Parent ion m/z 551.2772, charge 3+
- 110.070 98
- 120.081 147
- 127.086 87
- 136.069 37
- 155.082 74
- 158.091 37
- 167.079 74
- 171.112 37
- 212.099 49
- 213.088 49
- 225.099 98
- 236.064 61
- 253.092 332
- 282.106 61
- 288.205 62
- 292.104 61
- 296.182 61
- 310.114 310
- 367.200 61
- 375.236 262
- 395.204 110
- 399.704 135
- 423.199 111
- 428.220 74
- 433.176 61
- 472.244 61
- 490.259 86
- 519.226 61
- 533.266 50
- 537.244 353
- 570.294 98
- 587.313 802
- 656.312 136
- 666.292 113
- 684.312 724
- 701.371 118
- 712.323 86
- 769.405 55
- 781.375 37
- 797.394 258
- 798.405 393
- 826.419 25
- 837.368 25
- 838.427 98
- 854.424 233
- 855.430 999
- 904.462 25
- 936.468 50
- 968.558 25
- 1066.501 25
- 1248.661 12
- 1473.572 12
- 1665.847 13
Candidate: DHGINFIGPNPDSIR
Conf.: 99%
Monoisotopic mass: 1650.8114 Da
Share of listed intensity explained: 89%
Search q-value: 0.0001
Peak assignments:
- 110.070 98 H immonium
- 120.081 147 F immonium
- 127.086 87 int. GP-28
- 136.069 37 ?
- 155.082 74 int. GP
- 158.091 37 y1-17
- 167.079 74 ?
- 171.112 37 int. GI
- 212.099 49 ?
- 213.088 49 int. PD
- 225.099 98 a2
- 236.064 61 ?
- 253.092 332 b2
- 282.106 61 ?
- 288.205 62 y2
- 292.104 61 b3-18
- 296.182 61 ?
- 310.114 310 b3
- 367.200 61 ?
- 375.236 262 y3
- 395.204 110 a4
- 399.704 135 y7^2
- 423.199 111 b4
- 428.220 74 y8^2
- 433.176 61 ?
- 472.244 61 y4-18
- 490.259 86 y4
- 519.226 61 b5-18
- 533.266 50 b10^2
- 537.244 353 b5
- 570.294 98 y5-17
- 587.313 802 y5
- 656.312 136 a6
- 666.292 113 b6-18
- 684.312 724 b6
- 701.371 118 y6
- 712.323 86 ?
- 769.405 55 a7
- 781.375 37 y7-17
- 797.394 258 b7
- 798.405 393 y7
- 826.419 25 p^2
- 837.368 25 ?
- 838.427 98 ?
- 854.424 233 b8
- 855.430 999 y8
- 904.462 25 ?
- 936.468 50 ?
- 968.558 25 ?
- 1066.501 25 ?
- 1248.661 12 ?
- 1473.572 12 ?
- 1665.847 13 ?

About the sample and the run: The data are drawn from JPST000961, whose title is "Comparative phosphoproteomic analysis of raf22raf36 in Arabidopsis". Species sampled: Arabidopsis thaliana. The protease here was trypsin. The mass spectrometer was TripleTOF 5600.